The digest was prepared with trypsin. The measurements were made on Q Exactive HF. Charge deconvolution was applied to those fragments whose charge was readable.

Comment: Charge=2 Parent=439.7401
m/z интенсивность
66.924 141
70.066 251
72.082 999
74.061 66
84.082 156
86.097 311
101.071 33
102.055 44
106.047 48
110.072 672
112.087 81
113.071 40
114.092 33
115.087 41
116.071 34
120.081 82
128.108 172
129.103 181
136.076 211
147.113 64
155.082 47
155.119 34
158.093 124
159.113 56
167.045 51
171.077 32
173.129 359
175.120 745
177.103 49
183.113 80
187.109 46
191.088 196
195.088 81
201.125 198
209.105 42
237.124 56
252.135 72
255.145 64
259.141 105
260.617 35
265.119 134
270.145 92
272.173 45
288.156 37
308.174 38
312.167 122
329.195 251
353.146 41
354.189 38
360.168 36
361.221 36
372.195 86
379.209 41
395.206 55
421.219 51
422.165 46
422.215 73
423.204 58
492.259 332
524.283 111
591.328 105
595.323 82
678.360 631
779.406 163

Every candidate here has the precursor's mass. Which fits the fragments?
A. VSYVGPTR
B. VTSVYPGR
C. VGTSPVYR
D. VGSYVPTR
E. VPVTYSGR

Selected: B, VTSVYPGR. Series b and y, matched ions: 3 for A, 8 for B, 2 for C, 2 for D and 2 for E.

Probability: 98%
Peak assignments:
- immonium P, 70.066
- immonium V, 72.082
- immonium T, 74.061
- immonium R-17, 112.087
- immonium Y, 136.076
- PG internal, 155.082
- y1-17, 158.093
- SV-28 internal, 159.113
- a2, 173.129
- y1, 175.120
- b2-18, 183.113
- SV internal, 187.109
- b2, 201.125
- b3-18, 270.145
- b3, 288.156
- y3-17, 312.167
- y3, 329.195
- y4, 492.259
- y5, 591.328
- y6, 678.360
- y7, 779.406